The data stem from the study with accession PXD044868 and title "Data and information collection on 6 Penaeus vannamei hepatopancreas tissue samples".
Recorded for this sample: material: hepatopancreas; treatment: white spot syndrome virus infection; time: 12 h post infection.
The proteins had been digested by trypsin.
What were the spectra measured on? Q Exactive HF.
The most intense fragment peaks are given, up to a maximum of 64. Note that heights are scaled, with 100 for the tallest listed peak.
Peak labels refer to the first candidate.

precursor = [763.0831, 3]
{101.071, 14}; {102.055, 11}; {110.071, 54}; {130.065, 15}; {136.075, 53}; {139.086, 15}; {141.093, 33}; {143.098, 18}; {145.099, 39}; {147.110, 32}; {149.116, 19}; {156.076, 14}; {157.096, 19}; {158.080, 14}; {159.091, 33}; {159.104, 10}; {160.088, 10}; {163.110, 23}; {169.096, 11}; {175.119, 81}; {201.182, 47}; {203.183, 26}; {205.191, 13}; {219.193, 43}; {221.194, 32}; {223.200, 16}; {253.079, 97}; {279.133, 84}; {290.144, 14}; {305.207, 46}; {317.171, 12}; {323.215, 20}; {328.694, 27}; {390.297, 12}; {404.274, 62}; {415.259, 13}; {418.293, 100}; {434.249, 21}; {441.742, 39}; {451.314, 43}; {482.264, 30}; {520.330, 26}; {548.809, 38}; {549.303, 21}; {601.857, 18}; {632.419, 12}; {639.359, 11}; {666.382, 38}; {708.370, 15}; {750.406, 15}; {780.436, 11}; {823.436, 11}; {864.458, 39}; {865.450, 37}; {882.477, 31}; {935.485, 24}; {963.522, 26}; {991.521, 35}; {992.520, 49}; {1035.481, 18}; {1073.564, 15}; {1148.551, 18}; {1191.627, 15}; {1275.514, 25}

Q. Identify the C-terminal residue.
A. It is arginine (R).

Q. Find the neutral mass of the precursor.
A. The value is 2286.227 Da, the product of (m/z − 1.00728) and 3.

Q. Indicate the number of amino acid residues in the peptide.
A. Length: 17 residues.

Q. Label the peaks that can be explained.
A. 175.119: y(1) +R, 290.144: y(2) +D, 328.694: y(5)(2+) +PLR, 882.477: y(7) +PE, 441.742: y(7)(2+), 548.809: y(9)(2+) +TI, 935.485: y(16)(2+), 418.293: b(1) +[iTRAQ8plex]-I, 750.406: b(4) +C[Carbamidomethyl]TA, 864.458: b(5) +N, 963.522: b(6) +V, 1191.627: b(8) +LD, 639.359: y(5)-NH3, 865.450: y(7)-NH3, 390.297: a(1), 708.370: internal-PEPLRD, 102.055: Imm-E

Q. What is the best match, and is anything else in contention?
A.
* [iTRAQ8plex]-IC[Carbamidomethyl]TANVLDTIPEPLRDR - 0.99

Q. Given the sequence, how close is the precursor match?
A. Theoretical m/z 763.0842; mass error -1.5 ppm.

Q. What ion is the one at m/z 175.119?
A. The m/z 175.119 peak is y(1), meaning the last residue (R), charge 1+.

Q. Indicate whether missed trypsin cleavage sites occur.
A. Missed after R15; count 1.

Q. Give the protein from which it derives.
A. Lon protease homolog, mitochondrial (C7M84_011151, A0A3R7QKR6), residues 706 to 722.